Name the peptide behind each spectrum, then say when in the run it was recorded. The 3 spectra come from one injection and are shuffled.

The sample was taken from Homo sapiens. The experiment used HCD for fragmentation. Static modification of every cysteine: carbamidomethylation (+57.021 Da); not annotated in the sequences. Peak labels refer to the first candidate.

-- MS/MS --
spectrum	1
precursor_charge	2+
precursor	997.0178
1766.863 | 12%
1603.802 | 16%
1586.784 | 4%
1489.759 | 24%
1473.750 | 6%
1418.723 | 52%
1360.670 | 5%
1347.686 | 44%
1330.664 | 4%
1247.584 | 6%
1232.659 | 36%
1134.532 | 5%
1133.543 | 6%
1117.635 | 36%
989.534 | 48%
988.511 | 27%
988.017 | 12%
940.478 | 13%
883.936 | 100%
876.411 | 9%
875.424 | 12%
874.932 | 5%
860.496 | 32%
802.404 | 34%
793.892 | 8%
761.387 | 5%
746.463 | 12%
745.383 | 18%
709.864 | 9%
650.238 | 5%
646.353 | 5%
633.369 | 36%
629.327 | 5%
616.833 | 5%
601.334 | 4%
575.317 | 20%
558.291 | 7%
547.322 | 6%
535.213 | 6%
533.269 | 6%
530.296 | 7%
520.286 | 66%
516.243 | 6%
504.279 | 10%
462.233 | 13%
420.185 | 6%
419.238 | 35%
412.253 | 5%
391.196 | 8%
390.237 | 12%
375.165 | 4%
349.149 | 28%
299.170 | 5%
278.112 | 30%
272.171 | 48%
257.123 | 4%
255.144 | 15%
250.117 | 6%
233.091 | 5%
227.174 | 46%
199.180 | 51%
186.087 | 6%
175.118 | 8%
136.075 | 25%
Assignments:
175.118	y1
272.171	y2
419.238	y3
520.286	y4
633.369	y5
860.496	y7
989.534	y8
1117.635	y9
1232.659	y10
616.833	y10^2
1347.686	y11
1418.723	y12
709.864	y12^2
1489.759	y13
745.383	y13^2
1603.802	y14
802.404	y14^2
1766.863	y15
883.936	y15^2
940.478	y16^2
227.174	b2
390.237	b3
504.279	b4
575.317	b5
646.353	b6
761.387	b7
876.411	b8
1133.543	b10
1247.584	b11
1360.670	b12
1473.750	b13
255.144	y2-NH3
1330.664	y11-NH3
1586.784	y14-NH3
793.892	y14-NH3^2
874.932	y15-H2O^2
875.424	y15-NH3^2
558.291	b5-NH3
629.327	b6-NH3
199.180	a2
547.322	a5
988.017	precursor-H2O^2
988.511	precursor-NH3^2
186.087	internal NA
250.117	internal YN-CO
257.123	internal NAA
278.112	internal YN
349.149	internal YNA
391.196	internal IYN
420.185	internal YNAA
462.233	internal IYNA
136.075	Y immonium
Peptide: LIYNAADDKENLITFPR, probability 99%
Retention time: 42.5 min

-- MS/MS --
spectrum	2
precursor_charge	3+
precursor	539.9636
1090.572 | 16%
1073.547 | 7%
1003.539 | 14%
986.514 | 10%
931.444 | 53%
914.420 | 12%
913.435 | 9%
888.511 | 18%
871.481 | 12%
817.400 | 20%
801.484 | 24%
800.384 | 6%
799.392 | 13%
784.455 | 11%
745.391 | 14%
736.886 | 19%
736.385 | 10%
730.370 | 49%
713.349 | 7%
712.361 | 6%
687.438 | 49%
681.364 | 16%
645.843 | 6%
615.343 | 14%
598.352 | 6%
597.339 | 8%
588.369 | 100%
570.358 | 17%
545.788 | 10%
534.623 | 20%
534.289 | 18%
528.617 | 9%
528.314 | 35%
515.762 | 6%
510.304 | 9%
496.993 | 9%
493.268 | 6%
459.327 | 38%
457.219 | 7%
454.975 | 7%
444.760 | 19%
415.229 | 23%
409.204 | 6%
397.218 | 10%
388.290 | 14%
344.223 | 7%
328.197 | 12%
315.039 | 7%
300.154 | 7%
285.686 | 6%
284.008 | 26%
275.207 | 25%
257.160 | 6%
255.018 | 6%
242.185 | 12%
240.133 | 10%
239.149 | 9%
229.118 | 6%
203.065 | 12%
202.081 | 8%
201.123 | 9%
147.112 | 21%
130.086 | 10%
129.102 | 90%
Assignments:
147.112	y1
275.207	y2
388.290	y3
459.327	y4
588.369	y5
687.438	y6
344.223	y6^2
801.484	y7
888.511	y8
444.760	y8^2
1003.539	y9
1090.572	y10
545.788	y10^2
645.843	y12^2
681.364	y13^2
745.391	y14^2
257.160	b2
328.197	b3
415.229	b4
528.314	b5
615.343	b6
730.370	b7
817.400	b8
409.204	b8^2
931.444	b9
515.762	b10^2
736.385	b14^2
129.102	y1-H2O
130.086	y1-NH3
570.358	y5-H2O
285.686	y5-H2O^2
784.455	y7-NH3
871.481	y8-NH3
986.514	y9-NH3
493.268	y9-H2O^2
1073.547	y10-NH3
736.886	y14-NH3^2
239.149	b2-H2O
240.133	b2-NH3
397.218	b4-H2O
510.304	b5-H2O
712.361	b7-H2O
713.349	b7-NH3
799.392	b8-H2O
913.435	b9-H2O
914.420	b9-NH3
457.219	b9-H2O^2
534.289	precursor-NH3^3
201.123	internal SL
202.081	internal SN
203.065	internal SD
229.118	internal VE
242.185	internal LK
300.154	internal VEA
534.623	precursor-NH3^3 isotope
Peptide: KQASLSDSNVEALKK, probability 99%
Retention time: 27.7 min

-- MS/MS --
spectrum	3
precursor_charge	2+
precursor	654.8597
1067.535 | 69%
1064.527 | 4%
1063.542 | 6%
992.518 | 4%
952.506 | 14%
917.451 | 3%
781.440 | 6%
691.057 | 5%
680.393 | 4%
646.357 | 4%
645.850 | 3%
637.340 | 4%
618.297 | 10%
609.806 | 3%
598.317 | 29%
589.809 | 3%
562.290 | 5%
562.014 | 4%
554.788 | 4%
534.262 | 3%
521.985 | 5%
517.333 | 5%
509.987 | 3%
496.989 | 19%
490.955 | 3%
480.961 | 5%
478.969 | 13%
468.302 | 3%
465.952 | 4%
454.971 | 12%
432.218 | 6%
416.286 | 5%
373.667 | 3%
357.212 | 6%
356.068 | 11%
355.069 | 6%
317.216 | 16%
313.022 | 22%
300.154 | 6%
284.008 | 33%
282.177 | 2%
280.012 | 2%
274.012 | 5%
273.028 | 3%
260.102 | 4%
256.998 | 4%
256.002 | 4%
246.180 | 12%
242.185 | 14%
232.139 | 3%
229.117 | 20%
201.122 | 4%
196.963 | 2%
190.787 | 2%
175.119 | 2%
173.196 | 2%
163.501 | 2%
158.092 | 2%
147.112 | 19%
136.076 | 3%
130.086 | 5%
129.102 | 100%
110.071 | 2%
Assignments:
147.112	y1
246.180	y2
317.216	y3
416.286	y4
517.333	y5
680.393	y6
781.440	y7
952.506	y9
1067.535	y10
534.262	y10^2
598.317	y11^2
242.185	b2
357.212	b3
1063.542	b10
129.102	y1-H2O
130.086	y1-NH3
589.809	y11-NH3^2
645.850	precursor-H2O^2
136.076	Y immonium
646.357	precursor-H2O^2 isotope
Peptide: LKDGNTYTVAVK, probability 99%
Retention time: 28.0 min